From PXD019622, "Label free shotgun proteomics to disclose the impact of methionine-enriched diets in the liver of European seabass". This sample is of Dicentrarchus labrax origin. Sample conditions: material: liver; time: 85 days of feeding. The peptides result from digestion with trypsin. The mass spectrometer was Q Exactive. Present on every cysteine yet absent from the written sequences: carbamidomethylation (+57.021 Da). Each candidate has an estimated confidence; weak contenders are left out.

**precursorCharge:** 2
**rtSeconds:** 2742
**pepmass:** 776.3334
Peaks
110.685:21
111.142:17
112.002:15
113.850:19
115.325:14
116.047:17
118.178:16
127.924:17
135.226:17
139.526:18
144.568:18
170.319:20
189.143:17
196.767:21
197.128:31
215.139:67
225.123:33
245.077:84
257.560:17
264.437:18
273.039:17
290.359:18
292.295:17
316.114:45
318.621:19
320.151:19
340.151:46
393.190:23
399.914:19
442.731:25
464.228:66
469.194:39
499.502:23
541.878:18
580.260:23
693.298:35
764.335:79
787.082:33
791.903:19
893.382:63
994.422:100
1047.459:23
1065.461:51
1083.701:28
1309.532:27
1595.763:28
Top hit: ELDEATEANDAMSR, 0.99
Elemental formula: C60H98N18O28S | Theoretical neutral mass: 1550.6519 Da | Precursor error: +0.2 ppm | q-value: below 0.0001 | Observed mass: 1550.652 Da
Peak assignments: 215.14 -> a2 | 225.12 -> b2-H2O | 245.08 -> DE internal | 316.11 -> DEA internal | 340.15 -> b3-H2O | 393.19 -> y3 | 464.23 -> y4 | 469.19 -> b4-H2O | 693.30 -> y6 | 764.34 -> y7 | 893.38 -> y8 | 994.42 -> y9 | 1047.46 -> y10-H2O | 1065.46 -> y10 | 1309.53 -> y12